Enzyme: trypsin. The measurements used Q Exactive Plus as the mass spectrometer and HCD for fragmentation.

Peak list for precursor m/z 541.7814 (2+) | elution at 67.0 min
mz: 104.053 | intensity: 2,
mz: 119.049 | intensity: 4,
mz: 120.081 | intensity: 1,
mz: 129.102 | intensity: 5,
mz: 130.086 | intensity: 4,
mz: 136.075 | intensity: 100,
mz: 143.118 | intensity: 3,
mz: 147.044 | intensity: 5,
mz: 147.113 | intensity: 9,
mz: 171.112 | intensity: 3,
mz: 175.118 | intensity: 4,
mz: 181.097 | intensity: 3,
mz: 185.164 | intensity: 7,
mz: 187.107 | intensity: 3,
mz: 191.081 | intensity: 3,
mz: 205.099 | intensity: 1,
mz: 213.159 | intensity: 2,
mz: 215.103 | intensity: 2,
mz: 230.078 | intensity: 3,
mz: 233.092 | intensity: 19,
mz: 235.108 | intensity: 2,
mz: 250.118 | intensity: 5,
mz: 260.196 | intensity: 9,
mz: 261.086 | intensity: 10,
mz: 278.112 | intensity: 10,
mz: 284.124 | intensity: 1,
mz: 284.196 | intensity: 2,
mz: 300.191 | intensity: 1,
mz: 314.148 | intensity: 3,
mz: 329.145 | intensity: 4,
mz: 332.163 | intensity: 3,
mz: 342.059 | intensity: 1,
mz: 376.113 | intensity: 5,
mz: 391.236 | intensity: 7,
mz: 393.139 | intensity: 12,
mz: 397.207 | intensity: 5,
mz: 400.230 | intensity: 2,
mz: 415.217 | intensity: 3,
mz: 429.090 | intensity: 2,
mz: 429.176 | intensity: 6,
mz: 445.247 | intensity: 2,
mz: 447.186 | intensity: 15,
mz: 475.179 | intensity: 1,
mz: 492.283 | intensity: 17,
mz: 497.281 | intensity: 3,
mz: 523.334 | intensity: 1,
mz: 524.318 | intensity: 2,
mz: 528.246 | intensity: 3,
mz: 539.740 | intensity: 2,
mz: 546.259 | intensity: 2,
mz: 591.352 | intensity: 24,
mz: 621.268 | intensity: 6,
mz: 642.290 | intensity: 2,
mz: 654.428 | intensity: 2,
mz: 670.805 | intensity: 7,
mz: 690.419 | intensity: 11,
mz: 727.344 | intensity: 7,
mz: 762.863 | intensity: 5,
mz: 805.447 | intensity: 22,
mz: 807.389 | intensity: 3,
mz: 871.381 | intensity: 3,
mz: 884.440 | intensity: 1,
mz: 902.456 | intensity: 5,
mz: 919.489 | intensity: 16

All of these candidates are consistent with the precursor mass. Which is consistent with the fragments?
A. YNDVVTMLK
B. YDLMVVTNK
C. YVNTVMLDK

The peptide is YNDVVTMLK (A). The counts of b and y ions that match are 10 for A, 2 for B and 2 for C.

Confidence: confident, 99%
Matched peaks:
| m/z | ion |
|---|---|
| 147.113 | y1 |
| 260.196 | y2 |
| 391.236 | y3 |
| 492.283 | y4 |
| 591.352 | y5 |
| 690.419 | y6 |
| 805.447 | y7 |
| 919.489 | y8 |
| 278.112 | b2 |
| 393.139 | b3 |
| 129.102 | y1-H2O |
| 130.086 | y1-NH3 |
| 902.456 | y8-NH3 |
| 261.086 | b2-NH3 |
| 376.113 | b3-NH3 |
| 475.179 | b4-NH3 |
| 250.118 | a2 |
| 187.107 | int(DV-CO) |
| 215.103 | int(DV) |
| 230.078 | int(ND) |
| 300.191 | int(VVT) |
| 329.145 | int(NDV) |
| 332.163 | int(VTM) |
| 415.217 | int(DVVT) |
| 445.247 | int(VTML) |
| 104.053 | M immonium |
| 136.075 | Y immonium |